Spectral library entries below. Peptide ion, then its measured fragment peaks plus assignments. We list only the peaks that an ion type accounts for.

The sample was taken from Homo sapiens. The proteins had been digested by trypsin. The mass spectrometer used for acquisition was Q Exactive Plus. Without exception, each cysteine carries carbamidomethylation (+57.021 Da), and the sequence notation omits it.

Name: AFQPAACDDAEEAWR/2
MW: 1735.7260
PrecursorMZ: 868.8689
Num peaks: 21
120.080 44 F immonium
141.102 13 internal-PA-CO
169.097 21 internal-PA
175.119 15 y1
191.118 44 a2
219.113 21 b2
226.119 9 internal-QP
240.134 8 internal-PAA
276.134 10 internal-FQ
347.171 8 b3
432.233 10 y3
561.277 17 y4
695.785 33 y12++
750.812 38 y13-H2O++
761.357 27 y6
876.380 30 y7
991.404 20 y8
1151.439 35 y9
1222.472 35 y10
1293.517 19 y11
1390.567 100 y12
Chance of being right: 0.99